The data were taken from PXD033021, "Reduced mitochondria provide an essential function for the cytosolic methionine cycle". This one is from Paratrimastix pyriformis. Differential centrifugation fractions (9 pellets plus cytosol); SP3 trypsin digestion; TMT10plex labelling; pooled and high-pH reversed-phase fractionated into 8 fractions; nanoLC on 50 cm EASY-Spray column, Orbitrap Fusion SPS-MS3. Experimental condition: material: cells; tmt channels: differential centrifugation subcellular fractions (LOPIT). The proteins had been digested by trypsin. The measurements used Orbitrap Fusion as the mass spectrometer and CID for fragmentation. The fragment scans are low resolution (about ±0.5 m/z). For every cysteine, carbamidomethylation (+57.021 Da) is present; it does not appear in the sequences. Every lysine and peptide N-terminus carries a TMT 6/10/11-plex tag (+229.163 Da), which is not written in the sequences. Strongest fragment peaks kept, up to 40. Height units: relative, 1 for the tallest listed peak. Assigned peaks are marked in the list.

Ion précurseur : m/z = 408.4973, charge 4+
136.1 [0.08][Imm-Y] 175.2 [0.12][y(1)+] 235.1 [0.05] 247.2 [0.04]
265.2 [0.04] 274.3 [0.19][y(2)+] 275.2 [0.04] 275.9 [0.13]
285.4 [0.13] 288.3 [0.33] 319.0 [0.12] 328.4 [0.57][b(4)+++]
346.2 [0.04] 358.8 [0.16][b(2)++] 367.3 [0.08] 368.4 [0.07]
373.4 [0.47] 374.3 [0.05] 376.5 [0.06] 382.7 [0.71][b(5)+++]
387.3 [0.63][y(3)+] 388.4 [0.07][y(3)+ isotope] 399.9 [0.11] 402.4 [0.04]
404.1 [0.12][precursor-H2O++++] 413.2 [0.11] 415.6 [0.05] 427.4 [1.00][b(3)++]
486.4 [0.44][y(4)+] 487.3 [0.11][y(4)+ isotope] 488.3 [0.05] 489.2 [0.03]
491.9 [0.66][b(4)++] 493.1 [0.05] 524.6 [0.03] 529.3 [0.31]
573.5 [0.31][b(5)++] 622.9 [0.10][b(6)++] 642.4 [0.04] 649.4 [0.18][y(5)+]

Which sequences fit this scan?
#1 EKHEYVLVR 99%

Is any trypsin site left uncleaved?
No cut occurred after K2, so the count is 1.

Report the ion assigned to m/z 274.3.
The ion y(2)+ accounts for m/z 274.3: the last 2 residues (VR), charge 1+.